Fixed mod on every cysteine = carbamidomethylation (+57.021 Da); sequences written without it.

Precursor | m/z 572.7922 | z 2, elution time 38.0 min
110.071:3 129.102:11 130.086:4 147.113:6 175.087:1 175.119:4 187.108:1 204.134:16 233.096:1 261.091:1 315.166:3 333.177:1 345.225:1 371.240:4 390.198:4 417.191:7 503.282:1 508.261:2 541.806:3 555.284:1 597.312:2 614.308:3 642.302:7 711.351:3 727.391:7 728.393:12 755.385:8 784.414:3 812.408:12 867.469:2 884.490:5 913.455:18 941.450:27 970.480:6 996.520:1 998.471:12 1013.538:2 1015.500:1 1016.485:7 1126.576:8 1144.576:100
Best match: MERPGALGEGK
Estimated probability: 99%
Alternative assignments: nothing close
Mods: none
Error: -0.7 ppm
Stretches of unproven order: P4-A6
Interpreted peaks: 147.113 is y1 +K, 204.134 is y2 +G, 333.177 is y3 +E, 390.198 is y4 +G, 503.282 is y5 +L, 728.393 is y8 +PGA, 884.490 is y9 +R, 1013.538 is y10 +E, 261.091 is b2 +ME, 417.191 is b3 +R, 642.302 is b6 +PGA, 755.385 is b7 +L, 812.408 is b8 +G, 941.450 is b9 +E, 998.471 is b10 +G, 129.102 is y1-H2O, 130.086 is y1-NH3, 187.108 is y2-NH3, 315.166 is y3-H2O, 614.308 is y7-NH3, 867.469 is y9-NH3, 233.096 is a2, 727.391 is a7, 784.414 is a8, 913.455 is a9, 970.480 is a10, 1144.576 is parent

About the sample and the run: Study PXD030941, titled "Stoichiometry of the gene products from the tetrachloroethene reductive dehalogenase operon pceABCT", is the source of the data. Proteins were proteolysed with trypsin. Spectrometer: Orbitrap Exploris 480.